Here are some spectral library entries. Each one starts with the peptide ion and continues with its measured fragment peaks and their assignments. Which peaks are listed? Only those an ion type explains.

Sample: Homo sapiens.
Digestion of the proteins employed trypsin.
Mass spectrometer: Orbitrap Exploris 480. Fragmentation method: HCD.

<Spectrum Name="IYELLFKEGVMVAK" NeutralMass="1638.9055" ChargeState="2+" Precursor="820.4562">
<masses>120.08 129.10 130.09 136.08 147.11 199.18 200.14 215.14 218.15 227.17 243.13 249.16 265.12 276.17 277.15 286.14 293.11 317.22 356.22 378.20 406.20 414.24 417.18 448.26 491.28 504.78 519.28 604.35 617.86 632.36 673.38 682.38 715.38 733.39 763.92 764.42 779.43 861.48 1008.55 1036.57 1093.58 1121.63 1192.66 1234.72 1323.70 1363.76</masses>
<heights>0.047 0.361 0.173 0.357 0.315 0.038 0.092 0.055 0.490 0.060 0.118 0.742 0.041 0.064 0.710 0.042 0.248 0.154 0.113 0.041 1.000 0.053 0.056 0.158 0.102 0.049 0.375 0.194 0.133 0.114 0.038 0.121 0.080 0.283 0.118 0.155 0.054 0.347 0.628 0.051 0.064 0.380 0.100 0.126 0.053 0.164</heights>
<label>"imm. F" "y1-H2O" "y1-NH3" "imm. Y" "y1" "LL-CO internal" "y2-H2O" "EL-CO internal" "y2" "LL internal" "EL internal" "a2" "YE-CO internal" "FK internal" "b2" "EGV internal" "YE internal" "y3" "ELL internal" "a3" "b3" "KEGV internal" "EGVM internal" "y4" "a4" "y9^2+" "b4" "y6" "y11^2+" "b5" "y12-H2O^2+" "y12^2+" "y7-H2O" "y7" "y13^2+" "y13^2+ iso1" "b6" "y8" "y9" "b8" "b9" "y10" "b10" "y11" "b11" "y12"</label>
</Spectrum>
Confidence: high